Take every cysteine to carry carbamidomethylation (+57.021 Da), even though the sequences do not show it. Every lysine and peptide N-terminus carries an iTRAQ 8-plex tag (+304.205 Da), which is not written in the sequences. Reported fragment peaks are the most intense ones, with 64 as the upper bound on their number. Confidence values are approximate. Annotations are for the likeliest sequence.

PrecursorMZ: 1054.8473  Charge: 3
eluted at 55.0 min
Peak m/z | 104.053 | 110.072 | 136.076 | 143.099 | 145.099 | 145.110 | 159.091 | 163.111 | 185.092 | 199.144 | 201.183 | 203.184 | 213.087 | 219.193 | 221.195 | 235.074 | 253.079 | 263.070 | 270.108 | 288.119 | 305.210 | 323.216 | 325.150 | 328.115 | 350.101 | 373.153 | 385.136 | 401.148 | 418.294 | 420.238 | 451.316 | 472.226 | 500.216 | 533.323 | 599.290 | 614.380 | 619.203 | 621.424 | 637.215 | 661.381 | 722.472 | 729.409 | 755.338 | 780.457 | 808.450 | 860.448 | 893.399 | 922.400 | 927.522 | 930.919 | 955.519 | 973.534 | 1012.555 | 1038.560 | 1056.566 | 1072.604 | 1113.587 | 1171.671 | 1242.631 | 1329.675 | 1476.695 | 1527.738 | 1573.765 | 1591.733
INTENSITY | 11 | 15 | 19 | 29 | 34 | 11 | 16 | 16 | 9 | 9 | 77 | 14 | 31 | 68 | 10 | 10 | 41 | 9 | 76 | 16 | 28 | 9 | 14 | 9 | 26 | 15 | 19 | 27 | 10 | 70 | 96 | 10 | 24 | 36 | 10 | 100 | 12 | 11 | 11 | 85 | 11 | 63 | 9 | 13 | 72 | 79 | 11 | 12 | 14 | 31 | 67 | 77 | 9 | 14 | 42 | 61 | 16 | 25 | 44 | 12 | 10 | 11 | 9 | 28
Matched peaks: y1 +K = 451.32; y2 +Y = 614.38; y3 +D = 729.41; y4 +M = 860.45; y5 +L = 973.53; y6 +V = 1072.60; y7 +V = 1171.67; b1 +D = 420.24; b2 +L = 533.32; b3 +Q = 661.38; b4 +F = 808.45; b5 +F = 955.52; b6 +T = 1056.57; b7 +G = 1113.59; b8 +E = 1242.63; b10 +SM(ox) = 1476.70; b11 +D = 1591.73; b6-H2O = 1038.56; a4 = 780.46; a5 = 927.52; int(DP-CO) = 185.09; int(VV) = 199.14; int(DP) = 213.09; int(SM(ox)) = 235.07; int(M(ox)D) = 263.07; int(PDG) = 270.11; int(TGE) = 288.12; int(DPD) = 328.12; int(SM(ox)D) = 350.10; int(DPDG) = 385.14; int(PDGM) = 401.15; int(PDGMV) = 500.22; int(PDGMVV) = 599.29; imm. M = 104.05; imm. Y = 136.08; tag ion = 305.21
Best match: DLQFFTGESM(ox)DPDGMVVLMDYK 0.98
Elemental formula: C126[13C]14H216N30[15N]2O44S3; Calculated monoisotopic mass: 3161.5221 Da; Precursor mass error: -0.6 ppm; Explained intensity: 71%; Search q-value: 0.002

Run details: The sample analysed here came from Penaeus vannamei. Experimental condition: material: hepatopancreas; treatment: white spot syndrome virus infection; time: 12 h post infection. Digestion was done with trypsin. Instrument | Q Exactive HF.